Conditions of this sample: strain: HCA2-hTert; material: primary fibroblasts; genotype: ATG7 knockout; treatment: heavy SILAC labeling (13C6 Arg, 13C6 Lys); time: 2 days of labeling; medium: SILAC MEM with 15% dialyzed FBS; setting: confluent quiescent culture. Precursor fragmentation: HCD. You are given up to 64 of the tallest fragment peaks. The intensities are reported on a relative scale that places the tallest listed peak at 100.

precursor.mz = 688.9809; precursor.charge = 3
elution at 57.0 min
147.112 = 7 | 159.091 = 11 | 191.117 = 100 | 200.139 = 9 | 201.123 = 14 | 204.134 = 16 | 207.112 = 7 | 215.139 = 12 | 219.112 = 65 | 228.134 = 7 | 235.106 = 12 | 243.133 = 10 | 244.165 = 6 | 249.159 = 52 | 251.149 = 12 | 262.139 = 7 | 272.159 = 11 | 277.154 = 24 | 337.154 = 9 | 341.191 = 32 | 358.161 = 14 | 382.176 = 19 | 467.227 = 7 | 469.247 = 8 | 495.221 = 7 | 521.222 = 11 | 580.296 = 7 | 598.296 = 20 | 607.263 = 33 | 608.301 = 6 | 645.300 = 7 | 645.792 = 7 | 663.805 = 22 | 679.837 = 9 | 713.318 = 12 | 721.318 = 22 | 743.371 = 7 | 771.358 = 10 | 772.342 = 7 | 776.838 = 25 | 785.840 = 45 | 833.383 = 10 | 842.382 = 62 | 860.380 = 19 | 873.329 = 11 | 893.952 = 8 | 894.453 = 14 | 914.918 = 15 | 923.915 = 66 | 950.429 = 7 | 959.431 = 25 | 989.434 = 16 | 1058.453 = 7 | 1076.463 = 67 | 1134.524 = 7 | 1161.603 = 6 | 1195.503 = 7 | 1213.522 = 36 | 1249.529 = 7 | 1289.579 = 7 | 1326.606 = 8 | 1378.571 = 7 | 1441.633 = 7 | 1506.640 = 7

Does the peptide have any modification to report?
No.

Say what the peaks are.
147.112  y1 +K
204.134  y2 +G
341.191  y3 +H
469.247  y4 +Q
598.296  y5 +E
713.318  y6 +D
860.380  y7 +F
989.434  y8 +E
495.221  y8++
1076.463  y9 +S
1213.522  y10 +H
607.263  y10++
1326.606  y11 +L
663.805  y11++
1441.633  y12 +D
721.318  y12++
785.840  y13++ +E
842.382  y14++ +L
923.915  y15++ +Y
959.431  y16++ +A
219.112  b2 +FA
382.176  b3 +Y
1058.453  y9-H2O
1195.503  y10-H2O
776.838  y13-H2O++
833.383  y14-H2O++
914.918  y15-H2O++
950.429  y16-H2O++
191.117  a2
207.112  int AY-CO
215.139  int LE-CO
235.106  int AY
243.133  int LE
249.159  int YL-CO
251.149  int LH
277.154  int YL
358.161  int LED
467.227  int LHSE
521.222  int YLED

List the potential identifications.
1) FAYLEDLHSEFDEQHGK: 0.99